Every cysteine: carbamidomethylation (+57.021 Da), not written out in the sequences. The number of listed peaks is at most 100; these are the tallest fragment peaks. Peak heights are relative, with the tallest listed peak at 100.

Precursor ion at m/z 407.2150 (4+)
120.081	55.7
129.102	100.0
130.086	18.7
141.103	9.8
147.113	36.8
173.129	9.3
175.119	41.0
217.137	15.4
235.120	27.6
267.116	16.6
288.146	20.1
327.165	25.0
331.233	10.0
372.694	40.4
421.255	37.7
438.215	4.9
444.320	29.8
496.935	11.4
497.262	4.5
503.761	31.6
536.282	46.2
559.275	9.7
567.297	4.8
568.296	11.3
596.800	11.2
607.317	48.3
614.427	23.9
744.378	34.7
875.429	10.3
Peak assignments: 175.119 y1, 421.255 y3, 536.282 y4, 607.317 y5, 744.378 y6, 372.694 y6^2, 875.429 y7, 438.215 y7^2, 568.296 y9^2, 596.800 y10^2, 496.935 y13^3, 235.120 b2, 559.275 y9-H2O^2, 288.146 b3-H2O, 120.081 immonium F
Call: HPAKGFIMHADFVR
Assignment confidence: secure, 99%
Lower-ranked matches: none
Modified residues: none | Calculated mass: 1624.8297 Da | Error: +0.8 ppm | Bond coverage: 10 of 13 | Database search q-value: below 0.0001

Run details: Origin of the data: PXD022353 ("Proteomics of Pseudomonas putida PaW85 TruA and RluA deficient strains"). The sample was sourced from Pseudomonas putida KT2440. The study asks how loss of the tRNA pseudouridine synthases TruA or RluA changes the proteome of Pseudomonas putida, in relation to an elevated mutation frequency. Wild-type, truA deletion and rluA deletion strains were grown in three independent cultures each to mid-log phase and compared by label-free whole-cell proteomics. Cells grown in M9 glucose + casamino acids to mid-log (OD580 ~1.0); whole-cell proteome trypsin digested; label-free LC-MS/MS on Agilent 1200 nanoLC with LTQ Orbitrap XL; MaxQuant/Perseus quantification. The sample: strain: PaW85 (KT2440 isogenic); material: whole cells; genotype: rluA deletion; medium: M9 glucose + casamino acids; time: mid-log phase. Proteins were subjected to digestion with trypsin. Instrument of acquisition: LTQ Orbitrap XL.